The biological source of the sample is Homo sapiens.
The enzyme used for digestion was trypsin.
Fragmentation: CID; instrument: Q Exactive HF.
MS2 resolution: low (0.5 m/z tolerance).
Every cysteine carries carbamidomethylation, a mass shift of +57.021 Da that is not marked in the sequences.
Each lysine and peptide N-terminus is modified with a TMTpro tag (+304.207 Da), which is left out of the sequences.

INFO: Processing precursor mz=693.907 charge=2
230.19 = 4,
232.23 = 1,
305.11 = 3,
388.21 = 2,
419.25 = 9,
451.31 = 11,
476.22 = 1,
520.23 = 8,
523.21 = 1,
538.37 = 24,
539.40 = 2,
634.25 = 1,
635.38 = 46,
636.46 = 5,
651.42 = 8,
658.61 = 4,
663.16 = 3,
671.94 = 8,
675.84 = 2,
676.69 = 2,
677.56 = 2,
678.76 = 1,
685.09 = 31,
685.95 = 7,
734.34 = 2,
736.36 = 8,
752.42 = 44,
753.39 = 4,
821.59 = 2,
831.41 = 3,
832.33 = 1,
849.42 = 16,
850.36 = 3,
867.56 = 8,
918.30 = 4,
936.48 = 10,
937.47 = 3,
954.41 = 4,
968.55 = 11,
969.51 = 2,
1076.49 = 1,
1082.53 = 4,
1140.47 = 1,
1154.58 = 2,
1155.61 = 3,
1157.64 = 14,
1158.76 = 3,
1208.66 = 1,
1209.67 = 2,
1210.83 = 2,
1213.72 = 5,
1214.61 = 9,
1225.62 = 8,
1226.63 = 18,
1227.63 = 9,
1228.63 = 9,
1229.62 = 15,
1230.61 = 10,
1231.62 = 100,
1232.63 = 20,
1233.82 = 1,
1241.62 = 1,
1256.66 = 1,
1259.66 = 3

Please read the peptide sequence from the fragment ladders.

Converting the precursor at m/z 693.907 (2+) to neutral mass gives 1385.799 Da.

We read the y series from the C-terminus, starting from water plus a proton (19.018):
y1 451.31: +432.29 = K(+304.21)
y2 538.37: +87.06 = S
y3 651.42: +113.05 = L/I
y4 752.42: +101.00 = T
y5 867.56: +115.14 = D
y6 968.55: +100.99 = T
Last y ion to whole peptide (MH+): 418.26 = N with the terminal +304.21

For the b series, read from the N-terminus and start from a proton (1.007):
b1 419.25: +418.24 = N with the terminal +304.21
b3 635.38: +216.13 = tentatively D + T, or E + S, order unknown
b4 736.36: +100.98 = T
b5 849.42: +113.06 = L/I
b6 936.48: +87.06 = S
What is left from the last b ion to MH+ less water: 432.32 = K(+304.21)

This spectrum was matched to NTDTLSK, which has a computed mass of 1385.801 Da. The ladders do not distinguish L from I.

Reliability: 99%
Ion assignments: 451.31 y1 | 538.37 y2 | 651.42 y3 | 752.42 y4 | 867.56 y5 | 968.55 y6 | 419.25 b1 | 635.38 b3 | 736.36 b4 | 849.42 b5 | 936.48 b6 | 831.41 b5-H2O | 685.09 parent-H2O++ | 539.40 y2 iso1 | 636.46 b3 iso1 | 753.39 y4 iso1 | 850.36 b5 iso1 | 937.47 b6 iso1 | 969.51 y6 iso1